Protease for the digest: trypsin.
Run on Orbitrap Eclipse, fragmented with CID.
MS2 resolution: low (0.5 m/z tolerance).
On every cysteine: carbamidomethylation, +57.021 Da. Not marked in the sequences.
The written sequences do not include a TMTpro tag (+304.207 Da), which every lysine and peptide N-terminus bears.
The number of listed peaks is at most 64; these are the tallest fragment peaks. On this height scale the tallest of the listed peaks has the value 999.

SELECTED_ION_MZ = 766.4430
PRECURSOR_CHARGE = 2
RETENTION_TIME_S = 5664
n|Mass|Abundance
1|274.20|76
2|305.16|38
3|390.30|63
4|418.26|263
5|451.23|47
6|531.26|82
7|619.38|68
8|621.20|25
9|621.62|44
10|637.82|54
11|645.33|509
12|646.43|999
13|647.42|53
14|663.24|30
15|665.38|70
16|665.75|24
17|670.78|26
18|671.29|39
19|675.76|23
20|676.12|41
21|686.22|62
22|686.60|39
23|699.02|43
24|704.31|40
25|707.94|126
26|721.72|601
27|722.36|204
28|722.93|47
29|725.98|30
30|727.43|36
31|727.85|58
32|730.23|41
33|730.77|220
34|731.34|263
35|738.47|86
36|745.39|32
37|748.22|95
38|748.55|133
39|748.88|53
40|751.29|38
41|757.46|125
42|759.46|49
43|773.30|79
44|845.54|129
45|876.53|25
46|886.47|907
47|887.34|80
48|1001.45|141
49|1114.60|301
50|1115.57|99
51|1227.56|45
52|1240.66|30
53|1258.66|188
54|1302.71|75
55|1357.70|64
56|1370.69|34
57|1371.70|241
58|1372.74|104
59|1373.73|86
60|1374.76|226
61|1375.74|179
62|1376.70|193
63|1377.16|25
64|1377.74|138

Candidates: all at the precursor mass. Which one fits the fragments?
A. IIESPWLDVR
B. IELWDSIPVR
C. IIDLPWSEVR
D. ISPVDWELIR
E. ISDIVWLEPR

C. The b and y ions that match come to 7 for A, 6 for B, 12 for C, 3 for D and 3 for E.

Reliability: 99%
Fragment ions:
* 274.20 = y2
* 390.30 = a1
* 418.26 = b1
* 531.26 = b2
* 646.43 = b3
* 647.42 = b3 13C
* 757.46 = precursor-18^2
* 759.46 = b4
* 773.30 = y6
* 886.47 = y7
* 887.34 = y7 13C
* 1001.45 = y8
* 1114.60 = y9
* 1115.57 = y9 13C
* 1240.66 = b8-18
* 1258.66 = b8
* 1357.70 = b9